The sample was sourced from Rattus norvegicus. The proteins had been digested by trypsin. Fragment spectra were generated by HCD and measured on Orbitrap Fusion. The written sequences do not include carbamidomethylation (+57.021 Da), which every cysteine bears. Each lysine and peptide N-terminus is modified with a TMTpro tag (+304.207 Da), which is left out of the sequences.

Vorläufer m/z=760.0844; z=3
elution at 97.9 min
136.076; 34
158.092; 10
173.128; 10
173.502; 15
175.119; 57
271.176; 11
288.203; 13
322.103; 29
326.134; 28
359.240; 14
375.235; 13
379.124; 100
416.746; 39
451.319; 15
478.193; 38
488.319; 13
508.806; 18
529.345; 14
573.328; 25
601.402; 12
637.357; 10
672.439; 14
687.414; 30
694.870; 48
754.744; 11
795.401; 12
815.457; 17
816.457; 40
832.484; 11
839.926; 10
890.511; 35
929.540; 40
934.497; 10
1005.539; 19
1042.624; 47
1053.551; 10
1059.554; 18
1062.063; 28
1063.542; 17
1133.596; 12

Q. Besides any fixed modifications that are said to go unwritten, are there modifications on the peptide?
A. No, nothing to report.

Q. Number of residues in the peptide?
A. A total of 17 residues.

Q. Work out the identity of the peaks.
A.
- y(1)-NH3+, 158.092
- y(1)+, 175.119
- y(2)-NH3+, 271.176
- y(2)+, 288.203
- y(3)+, 375.235
- b(4)++, 416.746
- y(4)+, 488.319
- b(6)++, 508.806
- b(7)++, 573.328
- y(5)+, 601.402
- b(8)++, 637.357
- y(6)+, 672.439
- b(9)++, 694.870
- b(4)-NH3+, 815.457
- b(4)+, 832.484
- y(8)+, 890.511
- y(9)+, 1005.539
- y(10)+, 1133.596

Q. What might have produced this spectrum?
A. REIEIAEQDMSALISLR
Assignment confidence: secure
Other candidates: none

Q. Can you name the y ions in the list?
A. y1, y2, y3, y4, y5, y6, y8, y9 and y10.

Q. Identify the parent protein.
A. S-adenosylhomocysteine hydrolase-like protein 1 (Ahcyl1, B5DFN2), residues 71 to 87.

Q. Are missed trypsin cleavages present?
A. 1: after R1.

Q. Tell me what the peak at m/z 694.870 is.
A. m/z 694.870 is b(9)++: the first 9 residues (REIEIAEQD), charge 2+.